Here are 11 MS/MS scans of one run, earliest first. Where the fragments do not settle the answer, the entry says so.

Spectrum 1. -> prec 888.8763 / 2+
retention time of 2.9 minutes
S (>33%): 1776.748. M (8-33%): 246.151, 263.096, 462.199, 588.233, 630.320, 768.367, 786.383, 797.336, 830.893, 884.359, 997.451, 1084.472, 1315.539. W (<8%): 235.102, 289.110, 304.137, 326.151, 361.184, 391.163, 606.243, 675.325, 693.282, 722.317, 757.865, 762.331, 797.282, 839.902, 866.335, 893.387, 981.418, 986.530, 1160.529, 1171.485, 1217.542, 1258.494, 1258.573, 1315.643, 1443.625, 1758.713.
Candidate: DFAGAGSSSLSS[Phospho]PTADAR
Assignment confidence: 0.90
Not ruled out: DFAGAGSSSLS[Phospho]SPTADAR (0.10)
Marked peaks, taking the likeliest candidate: p = 1776.748 | y6 = 630.320 | y8 = 884.359 | y13 = 1315.539 | y10 = 1084.472 | b5 = 462.199 | y9 = 997.451 | b7-H2O = 588.233 | y8-H3PO4 = 786.383 | b4 = 391.163 | y3 = 361.184 | y15 = 1443.625 | y11 = 1171.485 | b8 = 693.282 | b10 = 893.387 | p-H3PO4^2 = 839.902 | b7 = 606.243 | y15^2 = 722.317 | y8-H2O = 866.335

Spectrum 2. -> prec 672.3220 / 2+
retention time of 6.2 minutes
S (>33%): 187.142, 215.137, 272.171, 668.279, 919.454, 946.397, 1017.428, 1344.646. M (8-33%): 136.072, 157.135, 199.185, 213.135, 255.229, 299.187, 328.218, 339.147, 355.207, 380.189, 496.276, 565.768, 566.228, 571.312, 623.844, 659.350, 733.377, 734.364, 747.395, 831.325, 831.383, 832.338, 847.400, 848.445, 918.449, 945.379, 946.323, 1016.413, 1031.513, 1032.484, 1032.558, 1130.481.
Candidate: TLLANYSQT[Phospho]PR
Assignment confidence: 0.98
Marked peaks: a2 = 187.142 | y2 = 272.171 | b2 = 215.137 | y5 = 668.279 | y7 = 945.379 | b3 = 328.218 | y8 = 1016.413 | y8-H3PO4 = 918.449 | y6 = 831.325 | y3-H3PO4 = 355.207 | b5-NH3 = 496.276 | y9-H3PO4 = 1031.513 | imm(Y) = 136.072 | y7-H3PO4 = 847.400

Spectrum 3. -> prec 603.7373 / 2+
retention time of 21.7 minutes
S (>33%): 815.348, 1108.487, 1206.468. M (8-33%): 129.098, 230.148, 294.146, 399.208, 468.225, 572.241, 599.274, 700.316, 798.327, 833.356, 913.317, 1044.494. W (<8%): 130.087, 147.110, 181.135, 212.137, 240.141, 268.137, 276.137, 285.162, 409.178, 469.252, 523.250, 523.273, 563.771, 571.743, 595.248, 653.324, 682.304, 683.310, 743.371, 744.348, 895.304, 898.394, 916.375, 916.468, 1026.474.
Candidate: RQNS[Phospho]MTDM[Oxidation]K
Assignment confidence: 0.98
Marked peaks: b7-H3PO4 = 815.348 | y2 = 294.146 | y2-CH4SO = 230.148 | b5-H3PO4 = 599.274 | b7 = 913.317 | b4-H3PO4 = 468.225 | b3 = 399.208 | b6-H3PO4 = 700.316 | y1 = 147.110 | y1-NH3 = 130.087 | b2 = 285.162 | y3 = 409.178 | b2-NH3 = 268.137 | y2-H2O = 276.137 | b7-H2O = 895.304

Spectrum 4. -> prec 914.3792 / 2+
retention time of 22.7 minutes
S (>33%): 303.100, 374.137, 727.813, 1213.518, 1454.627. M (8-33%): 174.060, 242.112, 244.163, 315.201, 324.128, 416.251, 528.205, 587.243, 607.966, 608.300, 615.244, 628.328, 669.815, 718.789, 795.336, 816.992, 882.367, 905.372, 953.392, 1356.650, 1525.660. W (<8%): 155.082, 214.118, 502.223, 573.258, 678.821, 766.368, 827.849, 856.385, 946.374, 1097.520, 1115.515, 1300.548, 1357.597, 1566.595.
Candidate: [Acetyl]-MEAPGSPYASS[Phospho]PDTAPK
Assignment confidence: 0.90
Not ruled out: [Acetyl]-MEAPGSPYAS[Phospho]SPDTAPK (0.05)
Marked peaks, taking the likeliest candidate: y14^2 = 727.813 | y14 = 1454.627 | y11 = 1213.518 | b2 = 303.100 | b3 = 374.137 | y6 = 628.328 | internal PGS = 242.112 | p-H2O^2 = 905.372 | y15 = 1525.660 | b6 = 615.244 | y2 = 244.163 | y9 = 953.392 | y3 = 315.201 | y4 = 416.251 | y8 = 882.367 | b1 = 174.060 | y7 = 795.336 | y14-H3PO4 = 1356.650 | b5 = 528.205 | y11-H3PO4 = 1115.515 | y12 = 1300.548 | b15-H2O = 1566.595 | internal PG = 155.082 | y14-H3PO4^2 = 678.821 | y16^2 = 827.849

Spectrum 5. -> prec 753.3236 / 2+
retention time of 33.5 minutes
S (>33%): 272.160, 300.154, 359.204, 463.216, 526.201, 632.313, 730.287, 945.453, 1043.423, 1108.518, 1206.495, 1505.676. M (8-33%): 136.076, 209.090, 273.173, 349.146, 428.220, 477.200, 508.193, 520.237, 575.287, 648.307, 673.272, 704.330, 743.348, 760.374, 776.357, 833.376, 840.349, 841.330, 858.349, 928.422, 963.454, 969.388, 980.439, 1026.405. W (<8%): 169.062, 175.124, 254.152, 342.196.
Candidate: [Acetyl]-SGLYGQQGFS[Phospho]PSR
Assignment confidence: 0.90
Not ruled out: [Acetyl]-SGLYGQQGFSPS[Phospho]R (0.05)
Marked peaks, taking the likeliest candidate: y9 = 1043.423 | b3 = 300.154 | y9-H3PO4 = 945.453 | y10 = 1206.495 | y3 = 359.204 | y6-H3PO4 = 632.313 | y6 = 730.287 | y10-H3PO4 = 1108.518 | b4 = 463.216 | y4 = 526.201 | a3 = 272.160 | y7-NH3 = 841.330 | p-H3PO4^2 = 704.330 | y4-H3PO4 = 428.220 | b5 = 520.237 | b7 = 776.357 | y8-NH3 = 969.388 | b8 = 833.376 | y5-H3PO4 = 575.287 | b9 = 980.439 | imm(Y) = 136.076 | y7-H3PO4 = 760.374 | b6 = 648.307 | y7 = 858.349 | y7-H2O = 840.349 | y4-H2O = 508.193 | y5 = 673.272 | y9-NH3 = 1026.405 | b2-H2O = 169.062

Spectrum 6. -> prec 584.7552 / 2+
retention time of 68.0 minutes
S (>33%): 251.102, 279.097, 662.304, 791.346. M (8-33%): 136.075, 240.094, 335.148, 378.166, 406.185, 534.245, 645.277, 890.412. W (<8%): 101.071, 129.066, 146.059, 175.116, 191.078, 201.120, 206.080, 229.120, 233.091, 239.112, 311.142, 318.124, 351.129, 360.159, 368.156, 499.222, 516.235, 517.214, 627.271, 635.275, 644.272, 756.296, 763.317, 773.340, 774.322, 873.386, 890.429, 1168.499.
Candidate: DYVEQQAC[Carbamidomethyl]R
Assignment confidence: 0.99
Marked peaks: a2 = 251.102 | y6 = 791.346 | b2 = 279.097 | y5 = 662.304 | y7 = 890.412 | y3 = 406.185 | y4 = 534.245 | b3 = 378.166 | y2 = 335.148 | imm(Y) = 136.075 | y5-NH3 = 645.277 | p = 1168.499 | y2-NH3 = 318.124 | y4-NH3 = 517.214 | y6-NH3 = 774.322 | y1 = 175.116 | y6-H2O = 773.340 | internal VE = 229.120 | imm(Q) = 101.071 | y7-NH3 = 873.386 | b5 = 635.275 | b3-H2O = 360.159 | b6 = 763.317 | y4-H2O = 516.235

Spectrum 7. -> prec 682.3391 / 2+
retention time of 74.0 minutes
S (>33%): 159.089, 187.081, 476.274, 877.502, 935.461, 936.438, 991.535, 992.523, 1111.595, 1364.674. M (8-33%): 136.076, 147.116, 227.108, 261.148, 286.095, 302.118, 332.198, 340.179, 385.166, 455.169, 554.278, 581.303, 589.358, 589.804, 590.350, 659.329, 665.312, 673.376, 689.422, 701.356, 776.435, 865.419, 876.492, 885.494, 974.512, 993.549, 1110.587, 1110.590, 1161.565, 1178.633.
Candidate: DAWDTSVISEIK
Assignment confidence: 0.90
Marked peaks: imm(W) = 159.089 | y4 = 476.274 | y9 = 991.535 | y5 = 589.358 | y9-NH3 = 974.512 | y8 = 876.492

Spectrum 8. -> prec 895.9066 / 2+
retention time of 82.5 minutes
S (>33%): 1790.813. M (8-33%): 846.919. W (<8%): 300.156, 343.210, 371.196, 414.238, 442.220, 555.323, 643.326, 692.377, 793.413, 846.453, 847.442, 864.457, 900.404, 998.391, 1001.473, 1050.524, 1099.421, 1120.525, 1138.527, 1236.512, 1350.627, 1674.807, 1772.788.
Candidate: AVEAALHTAGEGSSS[Phospho]PAR
Assignment confidence: 0.65
Not ruled out: AVEAALHTAGEGS[Phospho]SSPAR (0.15); AVEAALHTAGEGSS[Phospho]SPAR (0.10)
Marked peaks, taking the likeliest candidate: p = 1790.813 | p-H3PO4^2 = 846.919 | y3 = 343.210 | y12-H3PO4 = 1138.527 | y11-H3PO4 = 1001.473 | y12 = 1236.512 | b7 = 692.377 | y7-H3PO4 = 643.326 | b3 = 300.156 | y10-H3PO4 = 900.404 | b15-H3PO4 = 1350.627 | b4 = 371.196 | y11 = 1099.421 | b6 = 555.323 | y10 = 998.391 | b8 = 793.413 | b9 = 864.457 | b11 = 1050.524 | b9-H2O = 846.453

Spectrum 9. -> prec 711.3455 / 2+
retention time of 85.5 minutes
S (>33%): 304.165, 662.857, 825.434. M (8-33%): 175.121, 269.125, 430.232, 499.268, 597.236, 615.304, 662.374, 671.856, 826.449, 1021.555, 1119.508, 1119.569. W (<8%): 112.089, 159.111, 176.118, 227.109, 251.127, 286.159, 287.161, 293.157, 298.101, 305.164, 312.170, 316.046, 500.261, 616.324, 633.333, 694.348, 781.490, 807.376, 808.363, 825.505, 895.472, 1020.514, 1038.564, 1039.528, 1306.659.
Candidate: SVSRS[Phospho]PLPVDER
Assignment confidence: 0.85
Not ruled out: anything else (0.15)
Marked peaks: y2 = 304.165 | y7 = 825.434 | b5-H3PO4 = 499.268 | y5 = 615.304 | b5 = 597.236 | y1 = 175.121 | b7 = 807.376 | a2 = 159.111

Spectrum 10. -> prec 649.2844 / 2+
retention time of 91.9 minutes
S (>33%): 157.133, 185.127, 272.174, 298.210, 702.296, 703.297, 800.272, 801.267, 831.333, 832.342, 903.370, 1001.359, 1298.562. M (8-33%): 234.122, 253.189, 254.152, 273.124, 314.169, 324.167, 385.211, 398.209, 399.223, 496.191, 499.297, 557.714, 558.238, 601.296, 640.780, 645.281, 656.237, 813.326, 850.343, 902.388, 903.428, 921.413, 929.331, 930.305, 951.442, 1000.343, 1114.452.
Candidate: ALIAEGSC[Carbamidomethyl]GS[Phospho]PR
Assignment confidence: 0.50
Not ruled out: AIIAEGSC[Carbamidomethyl]GS[Phospho]PR (0.50)
Marked peaks, taking the likeliest candidate: y2 = 272.174 | y7 = 800.272 | y8-H3PO4 = 831.333 | b3 = 298.210 | y7-H3PO4 = 702.296 | a2 = 157.133 | b2 = 185.127 | y9 = 1000.343 | y8 = 929.331 | y9-H3PO4 = 902.388 | y5-H3PO4 = 558.238 | y4-H3PO4 = 398.209 | y6-H3PO4 = 645.281 | internal IAE = 314.169 | p-NH3^2 = 640.780 | y4 = 496.191

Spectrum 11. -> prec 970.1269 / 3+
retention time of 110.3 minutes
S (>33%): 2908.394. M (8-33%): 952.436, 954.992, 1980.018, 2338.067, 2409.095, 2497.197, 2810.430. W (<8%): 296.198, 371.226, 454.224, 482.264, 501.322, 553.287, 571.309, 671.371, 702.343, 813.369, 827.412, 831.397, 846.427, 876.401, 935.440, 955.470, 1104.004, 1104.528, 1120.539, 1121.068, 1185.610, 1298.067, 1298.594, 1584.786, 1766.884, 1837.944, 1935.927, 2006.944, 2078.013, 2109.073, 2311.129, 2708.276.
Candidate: VTIGEAMEAAALS[Phospho]AGDRPLEETDAAAIR
Assignment confidence: 0.98
Marked peaks: y20-H3PO4 = 1980.018 | y25-H3PO4 = 2497.197 | y22 = 2338.067 | y19-H3PO4^2 = 954.992 | y23 = 2409.095 | y18-H3PO4 = 1837.944 | y16^2 = 876.401 | b3-H2O = 296.198 | y17-H3PO4 = 1766.884 | y20 = 2078.013 | y21-H3PO4 = 2109.073 | y23-H3PO4 = 2311.129 | y5 = 501.322 | b10-H2O = 955.470 | y19 = 2006.944 | y26 = 2708.276 | y25^2 = 1298.067 | y11 = 1185.610 | b4 = 371.226 | b6 = 571.309 | y15 = 1584.786 | y22-H3PO4^2 = 1120.539 | b5-H2O = 482.264 | y18 = 1935.927 | y16-H3PO4^2 = 827.412 | b8 = 831.397 | y21^2 = 1104.004 | b7 = 702.343 | y12^2 = 671.371 | b8-H2O = 813.369 | y8 = 846.427

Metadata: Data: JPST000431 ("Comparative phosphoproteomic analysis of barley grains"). The study asks how abscisic acid signalling through protein phosphorylation changes during after-ripening, when barley seed dormancy is lost. Phosphoproteomes of embryos from barley grains were compared. The sample: organism: Hordeum vulgare; material: seed embryo; extract: phosphopeptide enrichment (HAMMOC). Protease used: trypsin. Instrument = TripleTOF 5600.